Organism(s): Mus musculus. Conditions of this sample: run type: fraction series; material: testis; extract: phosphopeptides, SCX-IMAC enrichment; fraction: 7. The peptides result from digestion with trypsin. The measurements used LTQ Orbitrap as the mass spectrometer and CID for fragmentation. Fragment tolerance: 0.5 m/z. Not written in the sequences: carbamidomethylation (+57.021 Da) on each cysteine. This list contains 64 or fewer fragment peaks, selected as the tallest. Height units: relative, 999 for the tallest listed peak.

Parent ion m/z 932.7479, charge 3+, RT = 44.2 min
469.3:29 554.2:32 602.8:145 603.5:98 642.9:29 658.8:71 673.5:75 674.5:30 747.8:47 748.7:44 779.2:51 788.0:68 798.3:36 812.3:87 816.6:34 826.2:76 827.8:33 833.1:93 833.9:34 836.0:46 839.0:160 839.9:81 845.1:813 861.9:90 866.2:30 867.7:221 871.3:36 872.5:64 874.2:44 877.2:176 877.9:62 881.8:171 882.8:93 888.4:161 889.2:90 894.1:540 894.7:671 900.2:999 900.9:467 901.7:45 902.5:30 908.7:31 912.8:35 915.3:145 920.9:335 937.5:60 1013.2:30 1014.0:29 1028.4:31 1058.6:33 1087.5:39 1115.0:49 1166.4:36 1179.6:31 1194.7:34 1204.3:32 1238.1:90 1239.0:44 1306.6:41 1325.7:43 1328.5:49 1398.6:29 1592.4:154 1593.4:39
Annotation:
673.5	y6
937.5	y8
469.3	y8++
602.8	y11++
1058.6	y19++
1194.7	y22++
1238.1	y23++
877.2	y25+++
1592.4	b15
1325.7	b25++
894.1	y16-H3PO4++
812.3	y24-H3PO4+++
747.8	b15-H3PO4++
881.8	b18-H3PO4++
845.1	y24+++ or b16++
900.2	prec-H3PO4+++
674.5	y6 isotope
1593.4	b15 isotope
Leading candidate: S(+79.97)PGSGSQSSGWHEVEPGLPS(+79.97)PSTLKK
Confidence: likely
Competing matches: SPGS(+79.97)GSQSSGWHEVEPGLPS(+79.97)PSTLKK - unlikely
The doubt is over which residue is modified.
Precursor neutral mass: 2795.222 Da